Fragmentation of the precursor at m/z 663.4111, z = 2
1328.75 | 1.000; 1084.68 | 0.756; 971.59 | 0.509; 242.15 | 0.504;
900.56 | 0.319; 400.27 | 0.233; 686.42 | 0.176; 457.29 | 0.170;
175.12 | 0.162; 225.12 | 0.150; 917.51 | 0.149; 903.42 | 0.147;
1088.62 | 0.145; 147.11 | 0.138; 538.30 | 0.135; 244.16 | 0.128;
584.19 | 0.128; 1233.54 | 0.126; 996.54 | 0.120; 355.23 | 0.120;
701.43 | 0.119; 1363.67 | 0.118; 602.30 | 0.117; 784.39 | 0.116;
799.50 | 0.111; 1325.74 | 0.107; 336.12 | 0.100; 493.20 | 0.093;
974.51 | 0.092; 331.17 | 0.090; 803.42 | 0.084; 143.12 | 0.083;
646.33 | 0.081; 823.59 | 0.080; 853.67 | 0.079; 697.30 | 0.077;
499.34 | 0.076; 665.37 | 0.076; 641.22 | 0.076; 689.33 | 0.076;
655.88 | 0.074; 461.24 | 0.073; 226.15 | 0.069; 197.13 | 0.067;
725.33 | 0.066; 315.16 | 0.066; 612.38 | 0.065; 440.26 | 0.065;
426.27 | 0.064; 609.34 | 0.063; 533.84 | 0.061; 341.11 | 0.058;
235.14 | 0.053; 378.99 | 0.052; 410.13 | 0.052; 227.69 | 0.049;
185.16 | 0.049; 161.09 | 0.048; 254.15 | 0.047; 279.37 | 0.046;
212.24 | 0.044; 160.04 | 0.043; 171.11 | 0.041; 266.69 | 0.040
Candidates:
1) LQLATITNVKPK | 99%
PTMs: none; Formula: C60H108N16O17; Bonds covered: 7 of 11; Source protein: Large ribosomal subunit protein uL5m (CAALFM_C207680WA, A0A1D8PHY2); Measured neutral mass: 1324.808 Da
Matched peaks:
y(1): 147.11
b(2)-NH3: 225.12
y(2)-H2O: 226.15
b(2): 242.15
y(2): 244.16
TNV internal: 315.16
b(3): 355.23
b(4): 426.27
y(10)-H2O(2+): 533.84
y(6): 686.42
y(7): 799.50
y(8): 900.56
y(9): 971.59
y(10): 1084.68

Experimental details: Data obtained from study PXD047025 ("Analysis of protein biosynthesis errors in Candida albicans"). Organism of origin: Candida albicans. Conditions of this sample: strain: T0; genotype: wild type; material: cells; medium: YPD; time: exponential phase (OD 1.0-1.5). The digestion used trypsin. Instrument for these spectra: Q Exactive.